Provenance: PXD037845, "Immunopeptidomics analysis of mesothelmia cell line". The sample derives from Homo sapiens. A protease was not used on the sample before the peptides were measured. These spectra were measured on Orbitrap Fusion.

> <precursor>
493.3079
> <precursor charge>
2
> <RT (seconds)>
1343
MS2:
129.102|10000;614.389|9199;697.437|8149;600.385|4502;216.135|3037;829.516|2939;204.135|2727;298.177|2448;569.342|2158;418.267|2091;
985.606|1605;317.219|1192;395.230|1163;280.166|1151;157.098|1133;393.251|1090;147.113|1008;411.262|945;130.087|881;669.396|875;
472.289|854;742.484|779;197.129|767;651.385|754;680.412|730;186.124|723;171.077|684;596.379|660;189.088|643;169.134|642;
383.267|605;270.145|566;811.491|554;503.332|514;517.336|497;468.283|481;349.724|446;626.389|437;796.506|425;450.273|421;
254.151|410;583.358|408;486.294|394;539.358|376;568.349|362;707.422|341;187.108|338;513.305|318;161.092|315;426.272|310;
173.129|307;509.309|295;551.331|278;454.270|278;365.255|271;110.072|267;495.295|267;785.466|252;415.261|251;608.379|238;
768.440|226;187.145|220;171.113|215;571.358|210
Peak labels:
  147.113 y1+ +K
  204.135 y2+ +G
  317.219 y3+ +I
  418.267 y4+ +T
  517.336 y5+ +V
  614.389 y6+ +P
  742.484 y7+ +K
  829.516 y8+ +S
  415.261 y8++
  157.098 b2+ +GV
  568.349 b6+
  669.396 b7+ +T
  130.087 y1-NH3+
  186.124 y2-H2O+
  187.108 y2-NH3+
  596.379 y6-H2O+
  651.385 b7-H2O+
  129.102 a2+
  216.135 a3+
  985.606 precursor+
  169.134 int(PV-CO)
  171.113 int(IG)
  197.129 int(PV)
  280.166 int(PVT-H2O)
  298.177 int(PVT)
  411.262 int(PVTI)
  426.272 int(KPVT)
  468.283 int(PVTIG)
Sequence: GVSKPVTIGK
Probability correct: 0.99
Modifications: none; Formula: C44H80N12O13; Precursor error: +4.5 ppm; Intensity explained: 62%; Bond coverage: 8 of 9; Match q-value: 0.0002; Organism: Homo sapiens; Residues whose order the peaks leave open: G1-V2
Likely interfering peptide: STVPPSLRK/2 at m/z 492.80, with b2+ 189.088, y4+ 503.332, y5+ 600.385, y6+ 697.437, y7+ 796.506